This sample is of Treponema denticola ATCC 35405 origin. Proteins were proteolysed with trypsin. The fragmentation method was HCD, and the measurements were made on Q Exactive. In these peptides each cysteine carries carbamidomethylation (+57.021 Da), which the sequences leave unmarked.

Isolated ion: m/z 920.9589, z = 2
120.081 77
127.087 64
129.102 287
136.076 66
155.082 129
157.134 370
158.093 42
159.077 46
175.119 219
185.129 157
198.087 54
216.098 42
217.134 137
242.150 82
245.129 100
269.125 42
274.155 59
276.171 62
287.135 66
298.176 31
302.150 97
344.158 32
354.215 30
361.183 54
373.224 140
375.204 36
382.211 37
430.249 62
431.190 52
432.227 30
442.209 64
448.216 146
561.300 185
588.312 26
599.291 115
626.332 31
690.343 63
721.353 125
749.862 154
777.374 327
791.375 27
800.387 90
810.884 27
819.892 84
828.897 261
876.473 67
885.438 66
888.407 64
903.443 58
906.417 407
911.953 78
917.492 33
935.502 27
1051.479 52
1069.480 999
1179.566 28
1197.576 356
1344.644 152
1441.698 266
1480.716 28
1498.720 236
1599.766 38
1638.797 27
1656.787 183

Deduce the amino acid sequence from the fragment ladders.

The precursor ion (m/z 920.9589, charge 2+) has a neutral mass of 1839.903 Da.

y series, read from the C-terminus, starting from water plus a proton (19.018):
y1 175.119: +156.101 = R
y? 361.183: +186.064 = a gap that could be W, or A + D, or E + G
y? 448.216: +87.033 = S
y? 561.300: +113.084 = L/I
y? 690.343: +129.043 = E
y? 777.374: +87.031 = S
y? 906.417: +129.043 = E
y? 1069.480: +163.063 = Y
y? 1197.576: +128.096 = K
y? 1344.644: +147.068 = F
y? 1441.698: +97.054 = P
y? 1498.720: +57.022 = G
y? 1599.766: +101.046 = T
y? 1656.787: +57.021 = G
Delta mass, final y ion to intact peptide (MH+): 184.12 = a gap that could be A + L/I

b series | from N-terminus | start H+ (1.007):
b2 185.129: +184.122 = a gap that could be A + L/I
b3 242.150: +57.021 = G
b? 935.502: +693.352 = a gap, not read here

The steps fix <184.122>GTGPFKYESELS<186.064>R, where a mass stands for residues that they leave open. L = Leu or Ile.

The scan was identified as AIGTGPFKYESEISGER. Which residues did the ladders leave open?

184.122 = AI (calculated 184.121)
186.064 = GE (calculated 186.064)
Calculated mass 1839.900 Da; observed 1839.903 Da.

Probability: 0.99
Fragment assignments: 175.12 [y(1)] | 361.18 [y(3)] | 448.22 [y(4)] | 561.30 [y(5)] | 690.34 [y(6)] | 777.37 [y(7)] | 906.42 [y(8)] | 1069.48 [y(9)] | 1197.58 [y(10)] | 599.29 [y(10)++] | 1344.64 [y(11)] | 1441.70 [y(12)] | 721.35 [y(12)++] | 1498.72 [y(13)] | 749.86 [y(13)++] | 1599.77 [y(14)] | 800.39 [y(14)++] | 1656.79 [y(15)] | 828.90 [y(15)++] | 885.44 [y(16)++] | 185.13 [b(2)] | 242.15 [b(3)] | 935.50 [b(9)] | 158.09 [y(1)-NH3] | 287.14 [y(2)-NH3] | 344.16 [y(3)-NH3] | 431.19 [y(4)-NH3] | 888.41 [y(8)-H2O] | 1051.48 [y(9)-H2O] | 1179.57 [y(10)-H2O] | 791.38 [y(14)-H2O++] | 819.89 [y(15)-H2O++] | 382.21 [b(5)-H2O] | 626.33 [b(7)-H2O] | 917.49 [b(9)-H2O] | 157.13 [a(2)] | 911.95 [precursor-H2O++] | 127.09 [int. GP-CO] | 155.08 [int. GP] | 159.08 [int. GT] | 198.09 [int. GTG-H2O] | 216.10 [int. GTG] | 217.13 [int. PF-CO] | 245.13 [int. PF] | 276.17 [int. FK] | 302.15 [int. GPF] | 373.22 [int. PFK] | 430.25 [int. GPFK] | 120.08 [imm. F] | 136.08 [imm. Y]